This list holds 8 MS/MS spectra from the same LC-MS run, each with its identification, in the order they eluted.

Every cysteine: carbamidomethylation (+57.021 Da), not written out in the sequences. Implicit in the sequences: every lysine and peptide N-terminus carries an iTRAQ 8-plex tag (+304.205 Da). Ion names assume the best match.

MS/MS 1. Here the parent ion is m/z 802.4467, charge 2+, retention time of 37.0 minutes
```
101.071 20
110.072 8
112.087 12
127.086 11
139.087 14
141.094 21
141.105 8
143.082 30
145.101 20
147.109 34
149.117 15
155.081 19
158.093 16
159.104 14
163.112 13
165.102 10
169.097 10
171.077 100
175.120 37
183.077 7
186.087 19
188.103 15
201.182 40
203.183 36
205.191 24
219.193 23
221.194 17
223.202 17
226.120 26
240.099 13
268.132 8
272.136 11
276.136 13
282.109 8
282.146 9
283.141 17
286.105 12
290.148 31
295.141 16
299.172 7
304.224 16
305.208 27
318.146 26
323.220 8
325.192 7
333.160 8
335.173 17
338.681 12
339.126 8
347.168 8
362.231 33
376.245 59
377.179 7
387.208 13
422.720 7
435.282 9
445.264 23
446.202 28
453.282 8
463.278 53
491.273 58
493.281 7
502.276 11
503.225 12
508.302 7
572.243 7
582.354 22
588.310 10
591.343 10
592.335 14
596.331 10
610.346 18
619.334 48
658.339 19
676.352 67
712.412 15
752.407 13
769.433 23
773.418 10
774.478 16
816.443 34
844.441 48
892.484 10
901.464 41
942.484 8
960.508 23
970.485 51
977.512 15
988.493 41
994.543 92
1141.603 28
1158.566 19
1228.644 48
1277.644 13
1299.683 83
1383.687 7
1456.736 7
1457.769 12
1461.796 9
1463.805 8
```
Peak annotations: 175.120 -> y1 +R, 502.276 -> y5, 712.412 -> y7 +PI, 769.433 -> y8 +G, 994.543 -> y10 +PQ, 1141.603 -> y11 +F, 1228.644 -> y12 +S, 376.245 -> b1 +A, 463.278 -> b2 +S, 610.346 -> b3 +F, 892.484 -> b6 +PQG, 158.093 -> y1-NH3, 272.136 -> y2-NH3, 752.407 -> y8-NH3, 977.512 -> y10-NH3, 445.264 -> b2-H2O, 592.335 -> b3-H2O, 435.282 -> a2, 582.354 -> a3, 283.141 -> int. PQG, 101.071 -> immonium Q, 112.087 -> immonium R-NH3
First choice: ASFPQGPIGGVNR
Chance of being right: 0.99
Calculated mass: 1602.8785 Da
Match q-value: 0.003
Residues the ladder does not order: P4-Q5, P7-I8, G9-N12

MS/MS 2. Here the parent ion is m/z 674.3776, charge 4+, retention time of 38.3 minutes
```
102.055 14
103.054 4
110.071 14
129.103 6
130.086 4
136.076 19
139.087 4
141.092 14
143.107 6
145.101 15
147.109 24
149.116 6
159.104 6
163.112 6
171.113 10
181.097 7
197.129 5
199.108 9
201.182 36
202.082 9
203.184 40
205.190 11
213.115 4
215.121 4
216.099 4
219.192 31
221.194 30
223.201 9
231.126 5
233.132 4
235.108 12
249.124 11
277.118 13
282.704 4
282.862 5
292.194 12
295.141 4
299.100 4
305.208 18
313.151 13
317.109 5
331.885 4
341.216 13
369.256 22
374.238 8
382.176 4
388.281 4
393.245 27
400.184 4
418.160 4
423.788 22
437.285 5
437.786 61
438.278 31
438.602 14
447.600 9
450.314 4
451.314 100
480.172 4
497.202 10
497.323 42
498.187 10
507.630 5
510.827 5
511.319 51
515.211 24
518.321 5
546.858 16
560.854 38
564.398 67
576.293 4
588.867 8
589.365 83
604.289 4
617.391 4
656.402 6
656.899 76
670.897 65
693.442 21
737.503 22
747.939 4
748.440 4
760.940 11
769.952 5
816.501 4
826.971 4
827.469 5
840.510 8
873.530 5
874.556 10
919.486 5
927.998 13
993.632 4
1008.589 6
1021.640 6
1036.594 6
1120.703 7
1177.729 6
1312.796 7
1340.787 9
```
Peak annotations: 451.314 -> y1 +K, 564.398 -> y2 +L, 282.704 -> y2++, 693.442 -> y3 +E, 840.510 -> y4 +F, 737.503 -> b1 +K, 369.256 -> b1++, 874.556 -> b2 +H, 437.786 -> b2++, 292.194 -> b2+++, 1021.640 -> b3 +F, 511.319 -> b3++, 341.216 -> b3+++, 1120.703 -> b4 +V, 560.854 -> b4++, 374.238 -> b4+++, 1177.729 -> b5 +G, 589.365 -> b5++, 393.245 -> b5+++, 1340.787 -> b6 +Y, 670.897 -> b6++, 447.600 -> b6+++, 769.952 -> b8++ +PT, 826.971 -> b9++ +N, 927.998 -> b11++ +SD, 760.940 -> b8-H2O++, 919.486 -> b11-NH3++, 993.632 -> a3, 1312.796 -> a6, 171.113 -> int. PT-CO, 181.097 -> int. PT-H2O, 199.108 -> int. PT, 202.082 -> int. NS, 216.099 -> int. TN, 249.124 -> int. FE-CO, 277.118 -> int. FE, 295.141 -> int. PTN-H2O, 313.151 -> int. PTN, 317.109 -> int. NSD, 400.184 -> int. PTNS, 515.211 -> int. PTNSD, 102.055 -> immonium E, 110.071 -> immonium H, 136.076 -> immonium Y, 827.469 -> b9++ isotope
First choice: KHFVGYPTNSDFELK
Chance of being right: 0.99
Calculated mass: 2693.4945 Da
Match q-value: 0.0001
Residues the ladder does not order: P7-T8, S10-D11

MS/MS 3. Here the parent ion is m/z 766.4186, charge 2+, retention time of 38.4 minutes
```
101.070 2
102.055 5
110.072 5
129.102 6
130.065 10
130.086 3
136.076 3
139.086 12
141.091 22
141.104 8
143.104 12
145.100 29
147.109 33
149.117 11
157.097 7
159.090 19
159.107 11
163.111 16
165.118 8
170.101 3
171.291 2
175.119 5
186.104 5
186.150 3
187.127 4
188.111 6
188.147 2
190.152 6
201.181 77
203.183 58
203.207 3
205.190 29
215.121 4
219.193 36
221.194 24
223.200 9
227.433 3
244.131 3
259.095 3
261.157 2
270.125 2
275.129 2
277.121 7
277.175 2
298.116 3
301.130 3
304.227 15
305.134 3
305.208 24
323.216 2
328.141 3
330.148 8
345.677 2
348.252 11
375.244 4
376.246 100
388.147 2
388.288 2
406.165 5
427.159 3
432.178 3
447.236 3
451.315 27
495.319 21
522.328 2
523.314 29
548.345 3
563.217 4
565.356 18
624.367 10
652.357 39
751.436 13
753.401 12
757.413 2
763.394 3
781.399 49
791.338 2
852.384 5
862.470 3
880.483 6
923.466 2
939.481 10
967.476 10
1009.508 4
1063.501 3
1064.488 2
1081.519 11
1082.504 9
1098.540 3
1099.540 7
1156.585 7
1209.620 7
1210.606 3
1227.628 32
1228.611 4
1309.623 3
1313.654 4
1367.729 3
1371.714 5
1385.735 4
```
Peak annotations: 451.315 -> y1 +K, 565.356 -> y2 +N, 751.436 -> y3 +W, 880.483 -> y4 +E, 1156.585 -> y6 +FE, 376.246 -> b1 +A, 523.314 -> b2 +F, 652.357 -> b3 +E, 781.399 -> b4 +E, 967.476 -> b5 +W, 1081.519 -> b6 +N, 862.470 -> y4-H2O, 763.394 -> b4-H2O, 1063.501 -> b6-H2O, 1064.488 -> b6-NH3, 348.252 -> a1, 495.319 -> a2, 624.367 -> a3, 753.401 -> a4, 939.481 -> a5, 757.413 -> precursor-H2O++, 102.055 -> immonium E, 159.090 -> immonium W, 305.208 -> tag ion
First choice: AFEEWNK
Chance of being right: 0.99
Calculated mass: 1530.8292 Da
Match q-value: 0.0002
Residues the ladder does not order: none

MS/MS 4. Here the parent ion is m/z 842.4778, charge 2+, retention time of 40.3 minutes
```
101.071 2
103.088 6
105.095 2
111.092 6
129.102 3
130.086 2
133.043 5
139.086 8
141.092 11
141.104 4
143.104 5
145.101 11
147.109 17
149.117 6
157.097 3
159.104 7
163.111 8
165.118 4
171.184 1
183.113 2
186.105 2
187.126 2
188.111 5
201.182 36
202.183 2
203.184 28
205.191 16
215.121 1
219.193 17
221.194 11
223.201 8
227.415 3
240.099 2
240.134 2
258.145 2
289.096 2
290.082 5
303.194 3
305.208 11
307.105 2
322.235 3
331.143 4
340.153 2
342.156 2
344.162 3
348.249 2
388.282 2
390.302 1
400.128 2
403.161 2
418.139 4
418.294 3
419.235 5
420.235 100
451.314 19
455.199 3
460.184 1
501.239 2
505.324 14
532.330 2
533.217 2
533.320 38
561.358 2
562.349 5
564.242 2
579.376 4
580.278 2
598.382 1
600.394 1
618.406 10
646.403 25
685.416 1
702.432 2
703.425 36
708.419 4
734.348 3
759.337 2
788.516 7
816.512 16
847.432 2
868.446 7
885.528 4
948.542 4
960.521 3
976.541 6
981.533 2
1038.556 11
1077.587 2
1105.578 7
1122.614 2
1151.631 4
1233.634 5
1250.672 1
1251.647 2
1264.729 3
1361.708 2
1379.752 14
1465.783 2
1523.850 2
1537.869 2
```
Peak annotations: 451.314 -> y1 +K, 579.376 -> y2 +Q, 708.419 -> y3 +E, 868.446 -> y4 +C, 981.533 -> y5 +L, 1038.556 -> y6 +G, 1151.631 -> y7 +L, 1264.729 -> y8 +L, 420.235 -> b1 +D, 533.320 -> b2 +L, 646.403 -> b3 +L, 703.425 -> b4 +G, 816.512 -> b5 +L, 976.541 -> b6 +C, 1105.578 -> b7 +E, 1233.634 -> b8 +Q, 562.349 -> y2-NH3, 685.416 -> b4-H2O, 505.324 -> a2, 618.406 -> a3, 788.516 -> a5, 948.542 -> a6, 1077.587 -> a7, 290.082 -> int. CE, 331.143 -> int. GLC, 400.128 -> int. CEQ-H2O, 403.161 -> int. LCE, 418.139 -> int. CEQ, 460.184 -> int. GLCE, 101.071 -> immonium Q, 133.043 -> immonium C(cam)
First choice: DLLGLCEQK
Chance of being right: 0.99
Calculated mass: 1682.9487 Da
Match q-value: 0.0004
Residues the ladder does not order: none

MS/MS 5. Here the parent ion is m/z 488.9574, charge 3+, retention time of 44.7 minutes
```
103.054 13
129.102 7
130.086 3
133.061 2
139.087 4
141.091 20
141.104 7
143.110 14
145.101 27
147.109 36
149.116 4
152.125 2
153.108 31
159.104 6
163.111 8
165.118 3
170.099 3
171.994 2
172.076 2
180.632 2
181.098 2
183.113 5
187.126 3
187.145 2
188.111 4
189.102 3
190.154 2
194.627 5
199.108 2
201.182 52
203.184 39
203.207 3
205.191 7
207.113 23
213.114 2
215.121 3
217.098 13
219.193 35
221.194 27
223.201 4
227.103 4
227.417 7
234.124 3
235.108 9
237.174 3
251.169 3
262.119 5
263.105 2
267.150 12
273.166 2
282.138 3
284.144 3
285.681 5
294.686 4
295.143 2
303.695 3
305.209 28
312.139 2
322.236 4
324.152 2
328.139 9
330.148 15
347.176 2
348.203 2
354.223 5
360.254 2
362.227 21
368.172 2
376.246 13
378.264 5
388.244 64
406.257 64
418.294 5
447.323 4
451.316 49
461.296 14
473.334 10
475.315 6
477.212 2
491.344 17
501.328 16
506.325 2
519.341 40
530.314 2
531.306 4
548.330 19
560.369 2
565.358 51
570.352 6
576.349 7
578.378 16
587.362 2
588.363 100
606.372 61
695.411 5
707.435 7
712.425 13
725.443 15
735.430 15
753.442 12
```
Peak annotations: 451.316 -> y1 +K, 565.358 -> y2 +N, 712.425 -> y3 +F, 406.257 -> b1 +T, 519.341 -> b2 +L, 606.372 -> b3 +S, 753.442 -> b4 +F, 548.330 -> y2-NH3, 348.203 -> y3-NH3++, 501.328 -> b2-H2O, 588.363 -> b3-H2O, 735.430 -> b4-H2O, 378.264 -> a1, 491.344 -> a2, 578.378 -> a3, 725.443 -> a4, 305.209 -> tag ion
First choice: TLSFFNK
Chance of being right: 0.98
Calculated mass: 1463.8598 Da
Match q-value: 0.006
Residues the ladder does not order: none

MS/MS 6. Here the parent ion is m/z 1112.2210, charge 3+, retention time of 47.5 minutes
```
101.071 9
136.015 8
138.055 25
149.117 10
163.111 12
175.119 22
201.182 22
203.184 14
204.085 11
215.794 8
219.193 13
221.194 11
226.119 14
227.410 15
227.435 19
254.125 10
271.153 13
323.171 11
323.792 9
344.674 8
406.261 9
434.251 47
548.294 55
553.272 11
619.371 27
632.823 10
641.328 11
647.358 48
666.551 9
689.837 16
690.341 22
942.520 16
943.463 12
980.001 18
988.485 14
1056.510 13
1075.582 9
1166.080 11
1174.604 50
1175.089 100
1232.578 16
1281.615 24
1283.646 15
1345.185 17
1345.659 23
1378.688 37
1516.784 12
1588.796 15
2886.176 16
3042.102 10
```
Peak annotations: 175.119 -> y1 +R, 553.272 -> y4 +SQY, 1056.510 -> y8, 1281.615 -> y10 +PQ, 1378.688 -> y11 +P, 689.837 -> y11++, 1588.796 -> y13 +PL, 1174.604 -> y20++, 434.251 -> b1 +E, 548.294 -> b2 +N, 647.358 -> b3 +V, 1166.080 -> y20-NH3++, 406.261 -> a1, 619.371 -> a3, 226.119 -> int. PQ, 323.171 -> int. PPQ, 101.071 -> immonium Q, 690.341 -> y11++ isotope
First choice: ENVPENNRPATGYPLPPQIFNESQYR
Chance of being right: 0.90
Calculated mass: 3333.6685 Da
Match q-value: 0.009
Protein match: SH3 domain-binding glutamic acid-rich-like protein (SH3BGRL, A0A452E7R7)
Residues the ladder does not order: P4-N6, N7-Y13, P14-L15, P17-Q18, I19-E22, S23-Y25

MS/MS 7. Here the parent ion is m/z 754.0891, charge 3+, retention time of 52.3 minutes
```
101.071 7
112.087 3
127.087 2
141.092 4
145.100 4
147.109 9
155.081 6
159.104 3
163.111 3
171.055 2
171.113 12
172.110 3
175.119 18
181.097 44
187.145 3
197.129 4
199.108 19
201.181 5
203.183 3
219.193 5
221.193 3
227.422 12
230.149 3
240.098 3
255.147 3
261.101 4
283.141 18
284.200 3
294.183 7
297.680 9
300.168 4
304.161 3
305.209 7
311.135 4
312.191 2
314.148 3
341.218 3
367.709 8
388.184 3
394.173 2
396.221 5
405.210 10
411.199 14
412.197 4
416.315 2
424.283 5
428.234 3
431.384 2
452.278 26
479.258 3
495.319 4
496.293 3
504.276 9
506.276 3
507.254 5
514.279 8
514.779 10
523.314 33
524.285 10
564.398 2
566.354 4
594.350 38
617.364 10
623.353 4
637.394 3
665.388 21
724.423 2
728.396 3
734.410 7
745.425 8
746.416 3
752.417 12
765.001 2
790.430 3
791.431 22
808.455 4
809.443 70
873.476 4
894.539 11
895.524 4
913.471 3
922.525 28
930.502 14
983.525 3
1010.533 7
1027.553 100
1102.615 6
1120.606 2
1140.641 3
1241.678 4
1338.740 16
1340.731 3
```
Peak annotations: 175.119 -> y1 +R, 304.161 -> y2 +E, 405.210 -> y3 +T, 504.276 -> y4 +V, 617.364 -> y5 +L, 745.425 -> y6 +Q, 873.476 -> y7 +Q, 930.502 -> y8 +G, 1027.553 -> y9 +P, 514.279 -> y9++, 1140.641 -> y10 +I, 1241.678 -> y11 +T, 1338.740 -> y12 +P, 452.278 -> b1 +F, 523.314 -> b2 +A, 594.350 -> b3 +A, 665.388 -> b4 +A, 752.417 -> b5 +S, 809.443 -> b6 +G, 922.525 -> b7 +I, 388.184 -> y3-NH3, 728.396 -> y6-NH3, 428.234 -> y7-H2O++, 913.471 -> y8-NH3, 1010.533 -> y9-NH3, 746.416 -> y14-NH3++, 734.410 -> b5-H2O, 791.431 -> b6-H2O, 1102.615 -> b9-H2O, 424.283 -> a1, 495.319 -> a2, 566.354 -> a3, 637.394 -> a4, 724.423 -> a5, 894.539 -> a7, 127.087 -> int. PG-CO, 155.081 -> int. PG, 171.113 -> int. GI, 181.097 -> int. PT-H2O, 199.108 -> int. PT, 283.141 -> int. PGQ, 294.183 -> int. IPT-H2O, 312.191 -> int. IPT, 341.218 -> int. QLV, 396.221 -> int. IPGQ, 411.199 -> int. PGQQ, 524.285 -> int. PGQQL, 623.353 -> int. PGQQLV, 101.071 -> immonium Q, 112.087 -> immonium R-NH3, 514.779 -> y9++ isotope
First choice: FAAASGIPTIPGQQLVTER
Chance of being right: 0.99
Calculated mass: 2259.2530 Da
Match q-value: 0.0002
Protein match: Isoaspartyl peptidase/L-asparaginase (ASRGL1, A0A452FZP6)
Residues the ladder does not order: none

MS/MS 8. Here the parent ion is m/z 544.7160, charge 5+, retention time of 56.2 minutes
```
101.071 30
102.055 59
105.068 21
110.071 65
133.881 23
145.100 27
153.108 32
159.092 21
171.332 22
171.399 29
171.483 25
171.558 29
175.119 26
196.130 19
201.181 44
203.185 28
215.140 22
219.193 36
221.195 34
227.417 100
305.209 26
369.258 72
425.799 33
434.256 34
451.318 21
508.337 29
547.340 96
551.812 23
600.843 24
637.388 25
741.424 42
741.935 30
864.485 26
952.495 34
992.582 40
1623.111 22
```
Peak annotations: 451.318 -> y1 +K, 508.337 -> y2 +G, 637.388 -> y3 +E, 992.582 -> y6 +LLE, 369.258 -> b1++ +K, 425.799 -> b2++ +L, 547.340 -> b4++ +QD, 864.485 -> b10++, 741.424 -> b8-H2O++, 101.071 -> immonium Q, 102.055 -> immonium E, 305.209 -> tag ion
First choice: KLQDFASTVELLEEGK
Chance of being right: 0.90
Calculated mass: 2718.5572 Da
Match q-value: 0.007
Protein match: Myosin-11 (MYH11, A0A452E5B5)
Residues the ladder does not order: Q3-D4, F5-E10, L11-E13

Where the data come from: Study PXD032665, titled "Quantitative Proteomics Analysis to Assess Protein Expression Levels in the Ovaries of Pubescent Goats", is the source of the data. Species sampled: Capra hircus. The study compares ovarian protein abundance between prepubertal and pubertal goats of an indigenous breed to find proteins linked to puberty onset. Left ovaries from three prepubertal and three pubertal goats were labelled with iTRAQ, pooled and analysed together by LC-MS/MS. Recorded for this sample: strain: Anhui white goat; material: ovary; itraq mix: prepubertal and pubertal ovaries. Digestion: trypsin. For these measurements the instrument was Q Exactive HF.